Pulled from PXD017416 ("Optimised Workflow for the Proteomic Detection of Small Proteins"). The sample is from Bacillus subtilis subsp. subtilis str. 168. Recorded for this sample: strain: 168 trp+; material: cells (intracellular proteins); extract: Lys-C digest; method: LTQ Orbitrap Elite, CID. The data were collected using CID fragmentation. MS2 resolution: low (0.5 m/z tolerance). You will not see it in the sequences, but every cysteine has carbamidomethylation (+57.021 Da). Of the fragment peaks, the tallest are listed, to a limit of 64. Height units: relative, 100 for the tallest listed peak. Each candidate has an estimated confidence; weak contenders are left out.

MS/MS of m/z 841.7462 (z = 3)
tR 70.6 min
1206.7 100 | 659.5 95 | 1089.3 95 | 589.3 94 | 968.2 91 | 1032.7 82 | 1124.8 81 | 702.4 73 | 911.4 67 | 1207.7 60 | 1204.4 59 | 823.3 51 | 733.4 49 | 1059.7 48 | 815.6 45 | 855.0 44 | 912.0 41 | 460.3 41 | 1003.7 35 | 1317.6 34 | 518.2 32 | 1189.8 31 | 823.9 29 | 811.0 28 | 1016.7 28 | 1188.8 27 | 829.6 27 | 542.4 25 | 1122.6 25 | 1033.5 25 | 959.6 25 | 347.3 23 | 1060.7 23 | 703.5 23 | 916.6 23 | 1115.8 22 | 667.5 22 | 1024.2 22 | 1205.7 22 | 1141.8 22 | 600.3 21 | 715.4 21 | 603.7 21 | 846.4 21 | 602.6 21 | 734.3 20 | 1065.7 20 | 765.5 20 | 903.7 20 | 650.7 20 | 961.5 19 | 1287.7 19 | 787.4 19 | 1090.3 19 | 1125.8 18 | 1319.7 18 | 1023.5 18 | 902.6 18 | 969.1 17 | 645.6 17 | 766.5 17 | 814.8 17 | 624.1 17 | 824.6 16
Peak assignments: 347.3 is y3, 460.3 is y4, 589.3 is y5, 702.4 is y6, 815.6 is y7, 1059.7 is y9, 1206.7 is y10, 1319.7 is y11, 1003.7 is y17^2, 518.2 is b4, 733.4 is b6, 846.4 is b7, 961.5 is b8, 1204.4 is b10, 602.6 is b10^2, 1317.6 is b11, 659.5 is b11^2, 855.0 is b14^2, 911.4 is b15^2, 968.2 is b16^2, 1032.7 is b17^2, 1089.3 is b18^2, 1124.8 is b19^2, 902.6 is b15-H2O^2, 1115.8 is b19-H2O^2, 715.4 is b6-H2O or y12-H2O^2, 703.5 is y6+i, 734.3 is b6+i, 1060.7 is y9+i, 1207.7 is y10+i
ID: NQFQSQIDDQIFDELLELAEK (99%)
Modified residues: none
Elemental formula: C111H171N27O40
Theoretical neutral mass: 2522.2177 Da
Bond coverage: 13 of 20
Measured neutral mass: 2522.217 Da
Termini: one end was not made by the enzyme